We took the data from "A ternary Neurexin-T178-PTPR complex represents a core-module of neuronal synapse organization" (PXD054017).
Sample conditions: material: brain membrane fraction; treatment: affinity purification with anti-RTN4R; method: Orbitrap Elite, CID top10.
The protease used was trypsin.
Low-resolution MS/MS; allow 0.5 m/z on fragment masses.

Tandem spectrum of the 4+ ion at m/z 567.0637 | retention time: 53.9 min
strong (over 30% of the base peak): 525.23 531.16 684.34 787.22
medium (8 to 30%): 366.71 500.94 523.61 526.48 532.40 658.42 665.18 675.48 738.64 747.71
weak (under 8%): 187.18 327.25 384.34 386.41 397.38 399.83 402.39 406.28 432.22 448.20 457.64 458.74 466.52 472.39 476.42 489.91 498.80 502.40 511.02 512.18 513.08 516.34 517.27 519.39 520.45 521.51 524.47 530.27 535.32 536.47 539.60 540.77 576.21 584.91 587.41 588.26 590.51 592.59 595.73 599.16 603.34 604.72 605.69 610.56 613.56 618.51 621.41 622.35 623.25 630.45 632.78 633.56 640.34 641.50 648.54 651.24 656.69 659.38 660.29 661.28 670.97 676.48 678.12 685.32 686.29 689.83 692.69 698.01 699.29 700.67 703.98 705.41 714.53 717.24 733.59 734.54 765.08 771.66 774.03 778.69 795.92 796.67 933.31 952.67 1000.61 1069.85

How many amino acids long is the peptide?
The peptide is 21 residues long.

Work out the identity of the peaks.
{"366.71": "y10^3", "402.39": "y3", "500.94": "y9^2", "525.23": "y15-H2O^3", "526.48": "b10-H2O^2", "531.16": "y15^3", "587.41": "y4", "588.26": "y4 13C", "658.42": "y5", "659.38": "y5 13C", "675.48": "b6", "676.48": "b6 13C", "738.64": "y14-H2O^2", "747.71": "y14^2", "771.66": "y6", "787.22": "y15-H2O^2", "1000.61": "y9"}

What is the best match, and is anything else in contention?
VGINYQPPTVVPGGDLAK[Carbamidomethyl]VQR (high)

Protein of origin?
Tubulin alpha-1A chain (Tuba1a, P68369, Mus musculus), residues 353 to 373; number of other genes with the same peptide: 13.